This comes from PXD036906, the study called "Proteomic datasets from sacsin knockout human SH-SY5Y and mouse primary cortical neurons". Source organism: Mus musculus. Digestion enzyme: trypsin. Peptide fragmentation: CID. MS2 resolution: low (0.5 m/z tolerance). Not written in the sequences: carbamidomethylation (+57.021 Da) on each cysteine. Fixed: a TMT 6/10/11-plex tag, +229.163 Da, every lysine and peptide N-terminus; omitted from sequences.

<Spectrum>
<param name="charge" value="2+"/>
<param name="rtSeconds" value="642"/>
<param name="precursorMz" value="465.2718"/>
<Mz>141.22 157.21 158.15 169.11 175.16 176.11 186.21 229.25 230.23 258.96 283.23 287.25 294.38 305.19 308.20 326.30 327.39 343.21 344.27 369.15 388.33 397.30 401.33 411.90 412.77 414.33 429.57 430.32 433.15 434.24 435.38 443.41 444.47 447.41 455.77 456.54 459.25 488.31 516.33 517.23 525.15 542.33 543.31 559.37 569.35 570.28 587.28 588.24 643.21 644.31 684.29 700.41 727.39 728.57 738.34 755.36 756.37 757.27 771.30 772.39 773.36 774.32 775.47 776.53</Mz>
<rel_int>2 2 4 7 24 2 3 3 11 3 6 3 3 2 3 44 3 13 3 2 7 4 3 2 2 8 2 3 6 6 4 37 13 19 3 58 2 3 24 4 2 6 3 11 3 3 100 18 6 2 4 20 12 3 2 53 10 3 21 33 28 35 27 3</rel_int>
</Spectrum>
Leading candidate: GTQAPAR (very strong)
Molecular formula: C36[13C]4H69N12[15N]O12; Explained intensity: 49%; Cleavages seen: 6 of 6; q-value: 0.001; Protein: Isoform 4 of Mitochondrial adenyl nucleotide antiporter SLC25A25 (Slc25a25, A2ASZ8-4); Location: 31-37; Observed mass: 928.529 Da
Peak assignments:
158.15 → y1-NH3
175.16 → y1
287.25 → b1
343.21 → y3
388.33 → b2
397.30 → y4-NH3
414.33 → y4
456.54 → precursor-H2O++
488.31 → a3
516.33 → b3
517.23 → b3 isotope
542.33 → y5
543.31 → y5 isotope
559.37 → a4
569.35 → b4-H2O
587.28 → b4
588.24 → b4 isotope
684.29 → b5
727.39 → a6
755.36 → b6
756.37 → b6 isotope